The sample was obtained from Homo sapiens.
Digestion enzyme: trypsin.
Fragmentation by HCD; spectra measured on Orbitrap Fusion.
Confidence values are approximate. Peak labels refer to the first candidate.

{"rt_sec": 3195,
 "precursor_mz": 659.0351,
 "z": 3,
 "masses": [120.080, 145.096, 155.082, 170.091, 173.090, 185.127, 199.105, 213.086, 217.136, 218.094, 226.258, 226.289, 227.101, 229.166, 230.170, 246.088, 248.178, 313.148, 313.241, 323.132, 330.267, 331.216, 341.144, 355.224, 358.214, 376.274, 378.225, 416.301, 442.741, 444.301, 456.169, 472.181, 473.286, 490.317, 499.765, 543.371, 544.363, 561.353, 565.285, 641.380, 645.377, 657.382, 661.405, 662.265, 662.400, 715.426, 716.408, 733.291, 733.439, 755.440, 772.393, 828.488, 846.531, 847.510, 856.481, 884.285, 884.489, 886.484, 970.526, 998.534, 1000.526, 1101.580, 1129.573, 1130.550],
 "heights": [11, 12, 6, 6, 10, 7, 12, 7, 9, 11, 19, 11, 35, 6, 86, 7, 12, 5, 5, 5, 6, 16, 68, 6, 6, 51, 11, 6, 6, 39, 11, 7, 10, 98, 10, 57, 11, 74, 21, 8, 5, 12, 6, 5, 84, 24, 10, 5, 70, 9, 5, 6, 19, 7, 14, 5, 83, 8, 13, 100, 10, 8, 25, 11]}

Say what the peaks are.
mz,ion
376.274,y1 +K(tmt)
490.317,y2 +N
561.353,y3 +A
662.400,y4 +T
733.439,y5 +A
331.216,b1 +(tmt)-T
444.301,b2 +L
543.371,b3 +V
884.489,b6 +DPE
998.534,b7 +N
1129.573,b8 +M
473.286,y2-NH3
645.377,y4-NH3
715.426,y5-H2O
716.408,y5-NH3
358.214,y5-H2O++
416.301,a2
1101.580,a8
145.096,internal-AT-CO
155.082,internal-AT-H2O
173.090,internal-AT
185.127,internal-LA
199.105,internal-PE-CO
213.086,internal-DP
218.094,internal-NM-CO
227.101,internal-PE
246.088,internal-NM
323.132,internal-PEN-H2O
341.144,internal-PEN
456.169,internal-DPEN
472.181,internal-PENM
230.170,whole tag

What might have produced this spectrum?
(tmt)-TLVDPENMLATANK(tmt)
Reliability: very high, 99%
Alternatives: none

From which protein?
Serine/threonine-protein phosphatase 4 regulatory subunit 3A (PPP4R3A, Q6IN85), residues 454 to 467.

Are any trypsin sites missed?
Zero.

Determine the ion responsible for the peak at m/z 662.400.
That's y4 at m/z 662.400, in other words the last 4 residues (TANK), charge 1+.